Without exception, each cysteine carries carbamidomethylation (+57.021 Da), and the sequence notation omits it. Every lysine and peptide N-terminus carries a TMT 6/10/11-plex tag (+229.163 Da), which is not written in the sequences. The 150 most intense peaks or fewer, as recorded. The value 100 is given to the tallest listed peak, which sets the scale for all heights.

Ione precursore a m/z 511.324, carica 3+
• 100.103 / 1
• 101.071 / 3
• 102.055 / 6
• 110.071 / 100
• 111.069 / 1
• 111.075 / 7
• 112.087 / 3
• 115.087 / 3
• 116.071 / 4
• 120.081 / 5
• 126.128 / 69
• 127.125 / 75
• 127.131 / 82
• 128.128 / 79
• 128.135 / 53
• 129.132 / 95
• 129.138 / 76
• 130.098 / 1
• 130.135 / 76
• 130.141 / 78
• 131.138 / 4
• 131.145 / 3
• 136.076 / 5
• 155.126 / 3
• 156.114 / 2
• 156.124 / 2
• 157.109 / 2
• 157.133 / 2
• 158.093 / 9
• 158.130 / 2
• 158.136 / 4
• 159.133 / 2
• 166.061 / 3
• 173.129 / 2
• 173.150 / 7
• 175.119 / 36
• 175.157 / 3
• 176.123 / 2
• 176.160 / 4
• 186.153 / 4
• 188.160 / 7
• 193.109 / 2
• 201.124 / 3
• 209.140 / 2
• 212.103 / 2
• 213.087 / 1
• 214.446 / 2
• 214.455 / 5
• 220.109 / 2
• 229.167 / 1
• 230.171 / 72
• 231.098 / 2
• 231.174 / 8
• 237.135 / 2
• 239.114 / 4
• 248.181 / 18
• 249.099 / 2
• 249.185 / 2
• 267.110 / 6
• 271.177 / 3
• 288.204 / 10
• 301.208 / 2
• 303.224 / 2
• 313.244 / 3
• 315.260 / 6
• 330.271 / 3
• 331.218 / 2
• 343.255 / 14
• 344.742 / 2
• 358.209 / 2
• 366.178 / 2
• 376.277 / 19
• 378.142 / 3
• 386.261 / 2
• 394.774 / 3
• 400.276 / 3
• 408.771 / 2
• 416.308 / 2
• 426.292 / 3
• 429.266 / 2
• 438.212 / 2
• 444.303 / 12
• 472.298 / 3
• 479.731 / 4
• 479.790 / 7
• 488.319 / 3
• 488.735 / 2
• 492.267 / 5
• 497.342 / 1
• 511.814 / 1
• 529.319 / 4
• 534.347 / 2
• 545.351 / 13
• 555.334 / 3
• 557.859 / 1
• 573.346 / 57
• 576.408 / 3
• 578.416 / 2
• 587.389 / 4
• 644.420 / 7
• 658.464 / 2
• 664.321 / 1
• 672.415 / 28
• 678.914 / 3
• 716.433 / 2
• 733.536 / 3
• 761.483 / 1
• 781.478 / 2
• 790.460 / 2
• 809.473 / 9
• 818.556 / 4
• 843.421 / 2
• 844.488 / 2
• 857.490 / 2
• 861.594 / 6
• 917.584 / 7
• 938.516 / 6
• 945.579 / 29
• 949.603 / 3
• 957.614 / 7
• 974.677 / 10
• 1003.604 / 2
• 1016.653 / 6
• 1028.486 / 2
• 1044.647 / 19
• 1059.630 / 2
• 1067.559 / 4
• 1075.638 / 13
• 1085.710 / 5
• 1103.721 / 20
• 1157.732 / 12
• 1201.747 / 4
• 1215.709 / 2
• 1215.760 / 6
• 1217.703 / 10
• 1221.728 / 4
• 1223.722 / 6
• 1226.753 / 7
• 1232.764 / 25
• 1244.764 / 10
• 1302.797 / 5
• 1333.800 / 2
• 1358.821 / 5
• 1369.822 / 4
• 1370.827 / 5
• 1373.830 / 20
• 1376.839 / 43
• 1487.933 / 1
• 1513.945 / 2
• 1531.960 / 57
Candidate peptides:
- TKQEVLSLR (99%)
Elemental formula: C62[13C]8H124N16[15N]2O19
Theoretical neutral mass: 1530.9499 Da
Share of listed intensity explained: 59%
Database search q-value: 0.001
Order not fixed by the main ion series: none
Ions assigned: reporter ion (129.132), reporter ion (127.131), reporter ion (128.128), reporter ion (130.141), reporter ion (130.135), reporter ion (129.138), reporter ion (127.125), cleaved tag (230.171), reporter ion (126.128), precursor (1531.960), reporter ion (128.135), y1 (175.119), b4 (945.579), b5 (1044.647), b6 (1157.732), b7 (1244.764), y2 (288.204), y1-NH3 (158.093), cleaved tag iso1 (231.174), b7-H2O (1226.753), a4 (917.584), a5 (1016.653), imm(E) (102.055), y8 (1201.747), y5 (587.389), reporter ion (131.138), y4 (488.319), imm(R-NH3) (112.087), imm(Q) (101.071), reporter ion (131.145), y2-NH3 (271.177), b3^2 (408.771), b1 (331.218), b2^2 (344.742), y7 (844.488), y1 iso1 (176.123), y3-NH3 (358.209), y1-H2O (157.109), a1 (303.224), y6 (716.433)

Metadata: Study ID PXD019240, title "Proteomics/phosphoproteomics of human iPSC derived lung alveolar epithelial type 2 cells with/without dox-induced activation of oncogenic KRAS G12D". Species of origin: Homo sapiens. Sample details: strain: iPSC line with NKX2-1 GFP and SFTPC tdTomato reporters; material: iPSC-derived alveolar epithelial type 2 cells; genotype: doxycycline-inducible KRAS G12D in AAVS1; extract: whole proteome; tmt mix: doxycycline vs vehicle. The enzyme used for digestion was trypsin. The data come from Q Exactive HF-X. Where isotope peaks gave a fragment's charge, it was converted to its singly charged m/z.